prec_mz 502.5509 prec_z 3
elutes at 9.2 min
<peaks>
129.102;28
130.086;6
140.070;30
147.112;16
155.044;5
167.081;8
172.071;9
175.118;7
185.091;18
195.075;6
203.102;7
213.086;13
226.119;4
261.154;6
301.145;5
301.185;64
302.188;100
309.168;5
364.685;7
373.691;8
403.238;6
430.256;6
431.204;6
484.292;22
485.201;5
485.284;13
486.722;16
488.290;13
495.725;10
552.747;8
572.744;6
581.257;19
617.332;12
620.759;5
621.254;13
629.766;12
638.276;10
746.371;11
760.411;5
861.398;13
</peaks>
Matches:
- ETNGNEDEEGRQK (0.99)
Formula: C57H92N20O28 | Calculated monoisotopic mass: 1504.6390 Da | Matched intensity: 40% | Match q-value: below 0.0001 | Species: Homo sapiens | Neutral mass: 1504.631 Da | Residues whose order the peaks leave open: E1-T2, G10-Q12
Annotation: y1-H2O = 129.102, y1-NH3 = 130.086, y1 = 147.112, a2 = 203.102, b2-H2O = 213.086, y5++ = 309.168, y6-H2O++ = 364.685, y6++ = 373.691, y7++ = 431.204, y8-H2O++ = 486.722, y4 = 488.290, y8++ = 495.725, y9++ = 552.747, y10-NH3++ = 572.744, y10++ = 581.257, y5 = 617.332, y11-NH3++ = 629.766, y11++ = 638.276, y6 = 746.371, y7 = 861.398

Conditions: The sample derives from Homo sapiens. Conditions of this sample: strain: A549; material: cell lysate immunoprecipitate; extract: anti-FLAG immunoprecipitation. The protease here was trypsin. Fragment spectra were generated by HCD and measured on Orbitrap Exploris 480.